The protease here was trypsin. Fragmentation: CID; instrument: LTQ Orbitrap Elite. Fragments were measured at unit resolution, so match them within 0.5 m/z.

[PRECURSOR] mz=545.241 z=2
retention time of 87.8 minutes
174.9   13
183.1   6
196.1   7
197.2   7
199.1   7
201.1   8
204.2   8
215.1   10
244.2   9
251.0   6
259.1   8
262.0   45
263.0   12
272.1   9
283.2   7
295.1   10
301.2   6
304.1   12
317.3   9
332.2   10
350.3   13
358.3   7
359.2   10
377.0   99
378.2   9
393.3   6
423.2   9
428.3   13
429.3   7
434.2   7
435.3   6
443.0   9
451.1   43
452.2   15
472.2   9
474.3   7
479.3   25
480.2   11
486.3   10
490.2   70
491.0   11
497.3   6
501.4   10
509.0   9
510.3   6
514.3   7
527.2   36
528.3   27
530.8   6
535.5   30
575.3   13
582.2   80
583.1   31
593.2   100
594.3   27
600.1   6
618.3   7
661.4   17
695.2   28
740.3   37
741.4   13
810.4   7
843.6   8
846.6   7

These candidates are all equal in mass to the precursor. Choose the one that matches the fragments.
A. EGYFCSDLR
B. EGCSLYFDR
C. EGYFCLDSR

Option C. In terms of matched b and y ions, the counts are 9 for A, 6 for B and 11 for C.

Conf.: high, 99%
Assigned peaks:
593.2: y5
377.0: y3
582.2: b5-H2O
490.2: y4
262.0: y2
740.3: y6
583.1: b5-H2O 13C
695.2: b6-H2O
594.3: y5 13C
741.4: y6 13C
174.9: y1
491.0: y4 13C
378.2: y3 13C
600.1: b5